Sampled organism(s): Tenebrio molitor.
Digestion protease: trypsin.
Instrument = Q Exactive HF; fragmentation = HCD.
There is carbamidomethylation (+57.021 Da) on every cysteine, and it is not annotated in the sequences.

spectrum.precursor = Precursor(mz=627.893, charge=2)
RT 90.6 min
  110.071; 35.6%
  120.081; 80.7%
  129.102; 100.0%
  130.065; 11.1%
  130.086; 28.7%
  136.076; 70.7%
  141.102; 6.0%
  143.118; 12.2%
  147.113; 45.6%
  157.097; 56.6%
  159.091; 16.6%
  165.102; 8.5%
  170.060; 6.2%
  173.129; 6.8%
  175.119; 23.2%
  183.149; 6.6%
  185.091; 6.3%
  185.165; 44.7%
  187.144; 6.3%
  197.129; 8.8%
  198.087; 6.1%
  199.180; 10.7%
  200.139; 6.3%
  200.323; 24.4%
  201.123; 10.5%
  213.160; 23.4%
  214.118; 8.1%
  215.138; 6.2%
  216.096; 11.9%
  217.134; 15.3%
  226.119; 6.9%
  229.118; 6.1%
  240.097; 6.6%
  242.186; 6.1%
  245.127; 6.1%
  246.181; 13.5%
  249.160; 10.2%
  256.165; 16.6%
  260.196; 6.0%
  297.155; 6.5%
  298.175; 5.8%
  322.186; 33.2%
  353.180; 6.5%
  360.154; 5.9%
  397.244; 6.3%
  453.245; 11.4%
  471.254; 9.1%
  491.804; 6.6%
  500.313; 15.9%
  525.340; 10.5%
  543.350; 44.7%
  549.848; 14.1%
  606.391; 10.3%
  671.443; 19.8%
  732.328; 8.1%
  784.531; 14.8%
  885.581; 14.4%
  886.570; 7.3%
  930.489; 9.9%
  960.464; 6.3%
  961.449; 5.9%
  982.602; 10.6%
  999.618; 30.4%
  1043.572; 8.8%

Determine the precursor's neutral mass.
Multiplying (m/z − 1.00728) by 2 gives a neutral mass of 1253.771 Da.

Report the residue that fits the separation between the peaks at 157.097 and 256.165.
The gap amounts to 99.068; the matching residue is valine (V) at residue mass 99.068.

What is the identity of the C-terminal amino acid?
K = lysine.

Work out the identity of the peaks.
147.113: y1 +K; 246.181: y2 +V; 543.350: y5 +PSI; 671.443: y6 +K; 784.531: y7 +I; 885.581: y8 +T; 999.618: y9 +N; 500.313: y9^2+; 549.848: y10^2+ +V; 157.097: b1 +(+43.01)-L; 256.165: b2 +V; 471.254: b4 +NT; 130.086: y1-NH3; 525.340: y5-H2O; 491.804: y9-NH3^2+; 353.180: b3-NH3; 453.245: b4-H2O; 129.102: a1; 173.129: internal SI-CO; 185.091: internal PS; 185.165: internal IV-CO; 187.144: internal TI-CO; 197.129: internal TI-H2O; 198.087: internal NT-H2O; 201.123: internal SI; 213.160: internal IV; 214.118: internal VN; 215.138: internal TI; 216.096: internal NT; 242.186: internal IK; 298.175: internal PSI; 397.244: internal PSIV

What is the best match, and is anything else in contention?
1. (+43.01)-LVNTIKPSIVK | 90%